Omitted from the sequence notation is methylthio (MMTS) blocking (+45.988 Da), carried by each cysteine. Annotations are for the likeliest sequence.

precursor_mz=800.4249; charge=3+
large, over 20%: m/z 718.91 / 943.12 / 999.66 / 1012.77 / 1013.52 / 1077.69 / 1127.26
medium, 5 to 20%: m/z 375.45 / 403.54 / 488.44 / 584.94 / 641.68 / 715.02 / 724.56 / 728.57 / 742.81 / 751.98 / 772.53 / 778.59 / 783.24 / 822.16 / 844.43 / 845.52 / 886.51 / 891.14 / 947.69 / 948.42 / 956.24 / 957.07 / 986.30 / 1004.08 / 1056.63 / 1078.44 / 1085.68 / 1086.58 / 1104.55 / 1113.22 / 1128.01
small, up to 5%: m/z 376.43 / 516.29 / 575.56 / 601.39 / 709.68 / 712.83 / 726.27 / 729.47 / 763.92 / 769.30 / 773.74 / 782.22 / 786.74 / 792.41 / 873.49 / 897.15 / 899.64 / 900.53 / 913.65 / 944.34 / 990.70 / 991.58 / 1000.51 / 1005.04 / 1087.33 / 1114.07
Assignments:
  375.45 y(3)
  488.44 y(4)
  601.39 y(5)
  728.57 b(13)^2+
  844.43 y(7)
  899.64 b(16)^2+
  956.24 b(17)^2+
  1012.77 b(18)^2+
Best hit: TQIPHAYSIIDSEVDQILSIR selected as M+1, 40%; or TQ(+0.98)IPHAYSIIDSEVDQILSIR, 30%
The extra dalton could be deamidation or an isotope peak.
Neutral mass: 2398.253 Da (M+1 peak)

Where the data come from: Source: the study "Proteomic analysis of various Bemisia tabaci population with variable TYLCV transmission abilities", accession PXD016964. The sample was prepared from Bemisia tabaci. Adults ground in liquid nitrogen, TCA-acetone precipitation, urea solubilisation, DTT reduction, MMTS blocking, trypsin digestion, SPE desalting; nanoLC C18 on LTQ Orbitrap Velos, top-10 DDA, triplicate injections with blanks. Sample conditions: material: whole adult insects; medium: cotton seedlings. Enzyme used for proteolysis: trypsin. Source instrument: LTQ Orbitrap Velos. Fragments were measured at unit resolution, so match them within 0.5 m/z.